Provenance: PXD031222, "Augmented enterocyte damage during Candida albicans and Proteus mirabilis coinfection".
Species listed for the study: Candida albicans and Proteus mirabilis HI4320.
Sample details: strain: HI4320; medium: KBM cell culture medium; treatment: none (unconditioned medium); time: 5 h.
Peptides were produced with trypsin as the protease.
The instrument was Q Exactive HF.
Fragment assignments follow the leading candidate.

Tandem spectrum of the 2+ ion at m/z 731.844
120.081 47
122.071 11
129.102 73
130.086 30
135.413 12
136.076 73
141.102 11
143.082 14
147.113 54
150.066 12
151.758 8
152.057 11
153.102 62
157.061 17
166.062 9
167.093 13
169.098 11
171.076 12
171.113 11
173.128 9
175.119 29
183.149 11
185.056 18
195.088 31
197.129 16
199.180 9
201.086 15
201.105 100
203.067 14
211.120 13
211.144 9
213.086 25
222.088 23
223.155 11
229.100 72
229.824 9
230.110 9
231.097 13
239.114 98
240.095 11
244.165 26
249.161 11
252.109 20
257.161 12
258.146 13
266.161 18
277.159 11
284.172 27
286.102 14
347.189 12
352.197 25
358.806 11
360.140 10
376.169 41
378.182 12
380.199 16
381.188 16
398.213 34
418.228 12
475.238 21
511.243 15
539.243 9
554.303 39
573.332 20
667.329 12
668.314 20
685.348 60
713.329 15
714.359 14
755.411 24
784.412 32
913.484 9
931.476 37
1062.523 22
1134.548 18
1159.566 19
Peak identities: imm(F) (120.08); y1-H2O (129.10); y1-NH3 (130.09); y1 (147.11); b2-H2O (185.06); b2 (203.07); y2-H2O (266.16); y2 (284.17); b3-H2O (286.10); int. PMF (376.17); int. MFV (378.18); y3-NH3 (381.19); y3 (398.21); int. PMFV (475.24); y5 (554.30); y6-NH3 (668.31); y6 (685.35); y7 (784.41); y8 (931.48); y9 (1062.52); y10 (1159.57)
Match: DSTPMFVMGVNHK (99%)
Elemental formula: C63H99N17O19S2; Calculated monoisotopic mass: 1461.6745 Da; Explained intensity: 37%; Protein match: Glyceraldehyde-3-phosphate dehydrogenase (gapA, B4EXT7); Species: Proteus mirabilis; Precursor neutral mass: 1461.673 Da